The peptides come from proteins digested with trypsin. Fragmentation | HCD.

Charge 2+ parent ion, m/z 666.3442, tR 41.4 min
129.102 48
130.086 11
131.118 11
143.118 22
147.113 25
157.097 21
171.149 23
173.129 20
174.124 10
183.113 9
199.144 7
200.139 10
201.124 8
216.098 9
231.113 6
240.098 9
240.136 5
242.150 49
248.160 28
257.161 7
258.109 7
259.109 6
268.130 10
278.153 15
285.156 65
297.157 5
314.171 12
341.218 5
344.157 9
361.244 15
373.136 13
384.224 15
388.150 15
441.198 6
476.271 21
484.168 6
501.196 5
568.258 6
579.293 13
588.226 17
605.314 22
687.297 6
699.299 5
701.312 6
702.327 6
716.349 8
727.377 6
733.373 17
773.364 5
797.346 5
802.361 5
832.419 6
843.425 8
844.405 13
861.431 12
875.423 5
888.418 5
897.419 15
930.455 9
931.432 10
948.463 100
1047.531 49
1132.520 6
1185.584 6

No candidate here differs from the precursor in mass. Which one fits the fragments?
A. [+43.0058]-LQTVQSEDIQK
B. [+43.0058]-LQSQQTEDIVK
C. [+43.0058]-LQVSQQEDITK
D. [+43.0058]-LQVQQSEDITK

Selected: C, [+43.0058]-LQVSQQEDITK. The b and y ion matches total 5 for A, 5 for B, 14 for C and 12 for D.

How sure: very high, 99%
Matched peaks: 129.102 [a1], 130.086 [y1-NH3], 147.113 [y1], 157.097 [b1], 216.098 [int(SQ)], 240.098 [int(QE-H2O)], 248.160 [y2], 257.161 [a2], 258.109 [int(QE)], 268.130 [b2-NH3], 285.156 [b2], 344.157 [int(SQQ)], 361.244 [y3], 373.136 [int(QED)], 384.224 [b3], 476.271 [y4], 501.196 [int(QQED)], 579.293 [y10-H2O++], 605.314 [y5], 716.349 [y6-NH3], 727.377 [b6], 733.373 [y6], 843.425 [y7-H2O], 844.405 [y7-NH3], 861.431 [y7], 930.455 [y8-H2O], 931.432 [y8-NH3], 948.463 [y8], 1047.531 [y9], 1185.584 [b10]